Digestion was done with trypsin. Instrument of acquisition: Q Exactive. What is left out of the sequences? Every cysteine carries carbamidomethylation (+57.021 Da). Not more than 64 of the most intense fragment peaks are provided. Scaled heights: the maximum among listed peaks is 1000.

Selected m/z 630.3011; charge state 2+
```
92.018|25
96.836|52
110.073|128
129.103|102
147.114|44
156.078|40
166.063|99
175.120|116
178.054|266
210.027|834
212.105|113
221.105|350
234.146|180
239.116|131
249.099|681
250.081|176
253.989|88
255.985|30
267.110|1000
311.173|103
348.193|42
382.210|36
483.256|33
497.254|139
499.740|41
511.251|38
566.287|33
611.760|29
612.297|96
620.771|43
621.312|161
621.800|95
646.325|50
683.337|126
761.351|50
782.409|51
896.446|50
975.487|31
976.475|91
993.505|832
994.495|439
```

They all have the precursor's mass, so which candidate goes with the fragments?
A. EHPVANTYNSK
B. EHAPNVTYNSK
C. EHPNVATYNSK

(C)
The b and y ion matches total 9 for A, 8 for B and 11 for C.

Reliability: good, 90%
Peak assignments: 147.114: y1 +K, 234.146: y2 +S, 348.193: y3 +N, 511.251: y4 +Y, 612.297: y5 +T, 683.337: y6 +A, 782.409: y7 +V, 896.446: y8 +N, 993.505: y9 +P, 497.254: y9++, 267.110: b2 +EH, 129.103: y1-H2O, 975.487: y9-H2O, 976.475: y9-NH3, 249.099: b2-H2O, 239.116: a2, 621.312: precursor-H2O++, 621.800: precursor-NH3++, 212.105: int. PN, 311.173: int. PNV, 382.210: int. PNVA, 483.256: int. PNVAT, 646.325: int. PNVATY, 110.073: immonium H